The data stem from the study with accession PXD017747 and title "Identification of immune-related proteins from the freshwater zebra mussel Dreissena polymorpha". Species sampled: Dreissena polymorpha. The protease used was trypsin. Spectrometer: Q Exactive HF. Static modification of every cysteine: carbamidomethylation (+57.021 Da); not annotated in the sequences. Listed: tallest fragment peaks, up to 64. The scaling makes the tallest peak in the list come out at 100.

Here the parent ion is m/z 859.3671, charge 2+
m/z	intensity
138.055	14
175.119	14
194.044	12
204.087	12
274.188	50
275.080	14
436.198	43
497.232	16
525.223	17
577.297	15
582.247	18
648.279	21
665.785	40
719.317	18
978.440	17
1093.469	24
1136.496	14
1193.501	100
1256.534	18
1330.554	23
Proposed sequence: GGCLHGGSCIAPDTCR
Match probability: 0.99
Also possible: nothing close
Molecular formula: C66H108N24O24S3
Theoretical neutral mass: 1716.7130 Da
Precursor error: +3.8 ppm
Bonds covered: 8 of 15
Order not fixed by the main ion series: G1-C3, G7-I10, P12-D13, T14-C15
Annotation:
| m/z | ion |
|---|---|
| 1193.501 | y11 |
| 436.198 | y3 |
| 665.785 | y12 2+ |
| 1330.554 | y12 |
| 648.279 | y5 |
| 582.247 | b6 |
| 719.317 | y6 |
| 525.223 | b5 |
| 497.232 | a5 |
| 1136.496 | y10 |
| 175.119 | y1 |
| 275.080 | b3 |